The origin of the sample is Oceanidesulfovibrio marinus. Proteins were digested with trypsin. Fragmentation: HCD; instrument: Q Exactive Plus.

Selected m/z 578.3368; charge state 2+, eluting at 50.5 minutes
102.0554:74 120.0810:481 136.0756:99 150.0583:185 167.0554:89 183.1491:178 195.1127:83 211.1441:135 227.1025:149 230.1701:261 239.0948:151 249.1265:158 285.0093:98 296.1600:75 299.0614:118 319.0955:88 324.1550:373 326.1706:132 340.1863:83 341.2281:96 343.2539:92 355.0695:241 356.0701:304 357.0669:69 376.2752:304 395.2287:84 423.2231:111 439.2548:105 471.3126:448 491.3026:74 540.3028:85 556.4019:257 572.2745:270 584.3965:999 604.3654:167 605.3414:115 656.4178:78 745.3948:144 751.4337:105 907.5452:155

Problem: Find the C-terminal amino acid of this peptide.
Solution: The residue is methionine (M).

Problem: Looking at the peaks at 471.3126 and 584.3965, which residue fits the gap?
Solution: The match is leucine or isoleucine (L/I): gap 113.0839, residue mass 113.0841.

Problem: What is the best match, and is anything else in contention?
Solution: [+229.1629]-IAGIPPEVM
Confidence: 98%

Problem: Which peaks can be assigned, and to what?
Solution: 102.0554 = immonium E, 150.0583 = y1, 230.1701 = intact tag, 249.1265 = y2, 324.1550 = int. PPE, 326.1706 = int. PEV, 343.2539 = b1, 423.2231 = int. PPEV, 471.3126 = b3, 556.4019 = a4, 572.2745 = y5, 584.3965 = b4, 907.5452 = b7

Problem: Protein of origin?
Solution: Polyribonucleotide nucleotidyltransferase (pnp, A0ABX6NLN8), residues 517 to 525.